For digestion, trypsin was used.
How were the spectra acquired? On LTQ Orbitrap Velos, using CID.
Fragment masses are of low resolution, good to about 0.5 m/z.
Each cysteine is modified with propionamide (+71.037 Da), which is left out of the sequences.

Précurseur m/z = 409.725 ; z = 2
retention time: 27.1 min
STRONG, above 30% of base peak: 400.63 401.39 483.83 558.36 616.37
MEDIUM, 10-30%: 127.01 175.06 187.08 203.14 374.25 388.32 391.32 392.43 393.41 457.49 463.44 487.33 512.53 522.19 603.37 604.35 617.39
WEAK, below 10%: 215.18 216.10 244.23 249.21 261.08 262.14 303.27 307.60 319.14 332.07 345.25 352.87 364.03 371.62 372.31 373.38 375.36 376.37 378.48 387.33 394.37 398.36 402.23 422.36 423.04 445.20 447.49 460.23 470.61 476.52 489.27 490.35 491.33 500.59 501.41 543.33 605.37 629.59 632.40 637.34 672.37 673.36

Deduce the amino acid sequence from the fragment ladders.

The precursor ion at m/z 409.725 carries charge 2+, so its neutral mass is 817.435 Da.

With water plus a proton (19.018) as the starting point, the y ladder from the C-terminus reads:
y2 261.08: +242.06 = a gap that may be E + L/I, or K/Q + N (this step gives no order)
y3 374.25: +113.17 = L/I
y4 487.33: +113.08 = L/I
y5 616.37: +129.04 = E
From the final y ion to the full peptide (MH+): 202.07 = a gap that may be A + M, or D + S, or T + T (this step gives no order)

b series | from N-terminus | start H+ (1.007):
b2 203.14: +202.13 = a gap that may be A + M, or D + S, or T + T (this step gives no order)
b3 332.07: +128.93 = E
b4 445.20: +113.13 = L/I
b5 558.36: +113.16 = L/I
b6 672.37: +114.01 = N
From the end of the b ladder to the whole peptide (MH+, less water): 128.06 = K/Q

That gives {202.13}ELLN(K/Q); these steps do not settle the rest. L stands for leucine or isoleucine, which have the same mass.

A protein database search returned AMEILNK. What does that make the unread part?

AM weighs 202.078, for the gap of 202.13.
Peptide mass: 817.437 Da (calculated).

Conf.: good
Ion assignments: [(616.37, "y5"), (400.63, "prec-18^2"), (558.36, "b5"), (617.39, "y5 iso1"), (175.06, "a2"), (203.14, "b2"), (374.25, "y3"), (487.33, "y4"), (332.07, "b3"), (261.08, "y2"), (445.20, "b4"), (672.37, "b6"), (375.36, "y3 iso1"), (673.36, "b6 iso1")]